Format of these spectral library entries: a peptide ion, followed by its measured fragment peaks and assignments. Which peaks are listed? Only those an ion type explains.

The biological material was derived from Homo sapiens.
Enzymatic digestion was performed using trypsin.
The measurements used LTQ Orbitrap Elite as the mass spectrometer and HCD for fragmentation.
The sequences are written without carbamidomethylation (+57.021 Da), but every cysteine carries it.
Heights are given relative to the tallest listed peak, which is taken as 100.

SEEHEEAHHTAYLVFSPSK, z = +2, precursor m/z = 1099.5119
129.102 7 y1-18
147.113 12 y1
157.097 6 internal-SP-28
185.091 10 internal-SP
216.133 5 y2-18
234.145 15 y2
267.108 6 internal-EH
313.188 10 y3-18
331.197 100 y3
400.218 6 y4-18
418.230 55 y4
455.189 9 a4
483.182 19 b4
547.287 6 y5-18
565.297 40 y5
584.229 6 a5
612.226 22 b5
620.749 7 b11-18(2+)
629.757 14 b11(2+)
664.367 18 y6
711.289 37 b12(2+)
741.268 25 b6
767.831 34 b13(2+)
777.452 9 y7
812.304 31 b7
817.365 23 b14(2+)
890.898 6 b15(2+)
921.372 12 a8
925.416 10 b16-18(2+)
926.952 10 y16(2+)
927.448 14 y16(2+) isotope
934.409 8 b16(2+)
940.515 7 y8
949.362 28 b8
1011.549 7 y9
1058.432 7 a9
1086.422 17 b9
1090.509 19 p-18(2+)
1091.005 28 p-17(2+)
1112.597 14 y10
1249.659 23 y11
1386.714 19 y12
1421.577 13 b12
1457.760 7 y13
1458.762 9 y13 isotope
1534.655 18 b13
1586.799 7 y14
1633.728 20 b14
1715.828 5 y15
1780.805 11 b15
1849.812 10 b16-18
Conf.: secure

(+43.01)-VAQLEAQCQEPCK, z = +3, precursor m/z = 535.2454
129.102 4 y1-18
130.086 7 y1-17
133.043 21 immonium C(cam)
143.081 55 b1
147.112 12 y1
200.103 52 internal-AQ
214.119 15 b2
214.155 5 internal-QL-28
215.139 8 internal-LE-28
225.123 5 internal-LE-18
230.095 7 internal-PC-28
242.150 8 internal-QL
243.133 10 internal-LE
258.088 20 internal-PC
289.095 9 internal-QC
289.132 4 y2-18
307.143 20 y2
313.187 12 internal-AQL
314.171 5 internal-LEA
325.150 5 b3-17
342.175 13 b3
371.192 5 internal-QLE
386.183 6 y3-18
400.126 5 internal-CQE-18
404.196 100 y3
418.139 7 internal-CQE
442.228 6 internal-AQLE
455.260 6 b4
515.227 26 y4-18
533.239 15 y4
643.285 5 y5-18
644.272 19 y5-17
661.297 12 y5
804.298 4 y6-17
821.328 29 y6
932.363 10 y7-17
949.390 9 y7
1020.424 21 y8
1132.447 4 y9-17
1149.467 11 y9
1262.546 7 y10
Conf.: probable